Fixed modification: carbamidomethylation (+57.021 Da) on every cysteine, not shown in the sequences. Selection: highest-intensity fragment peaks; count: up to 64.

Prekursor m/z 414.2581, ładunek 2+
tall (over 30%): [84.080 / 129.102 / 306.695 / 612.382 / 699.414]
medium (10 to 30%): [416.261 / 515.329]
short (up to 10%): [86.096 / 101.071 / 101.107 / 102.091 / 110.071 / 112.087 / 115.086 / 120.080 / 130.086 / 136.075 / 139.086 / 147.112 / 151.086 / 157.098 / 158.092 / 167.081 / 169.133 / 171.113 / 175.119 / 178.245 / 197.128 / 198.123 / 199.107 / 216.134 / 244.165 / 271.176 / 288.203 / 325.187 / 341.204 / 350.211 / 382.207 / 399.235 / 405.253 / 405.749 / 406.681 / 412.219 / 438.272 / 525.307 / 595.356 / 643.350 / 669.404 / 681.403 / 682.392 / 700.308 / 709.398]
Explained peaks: 612.38 is y5, 699.41 is y6, 84.08 is immonium K-NH3, 306.70 is y5 2+, 416.26 is y3, 515.33 is y4, 175.12 is y1, 198.12 is b2-H2O, 216.13 is b2, 169.13 is int. PV-CO, 325.19 is int. PVQ, 681.40 is y6-H2O, 199.11 is b2-NH3, 101.11 is a1, 595.36 is y5-NH3, 197.13 is int. PV, 405.25 is p-H2O 2+, 86.10 is immonium L/I, 405.75 is p-NH3 2+, 682.39 is y6-NH3, 288.20 is y2, 399.24 is y3-NH3, 350.21 is y6 2+, 438.27 is int. PVQI, 412.22 is int. SPVQ, 271.18 is y2-NH3, 158.09 is y1-NH3, 101.07 is immonium Q, 341.20 is y6-H2O 2+, 112.09 is immonium R-NH3
Suggested sequence: KSPVQIR
Match probability: 0.99
Mods: none; Mass error: -1.0 ppm; Bond coverage: 6 of 6; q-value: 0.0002; Protein: SsrA-binding protein (smpB, A0A0H5B7W1); Species: Prevotella intermedia; Stretches of unproven order: none

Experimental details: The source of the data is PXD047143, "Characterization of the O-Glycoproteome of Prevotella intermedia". Sample organism: Prevotella intermedia ATCC 25611 = DSM 20706. Sample details: strain: ATCC 25611. The sample was digested using trypsin. Tandem mass spectra were obtained on Orbitrap Fusion Lumos.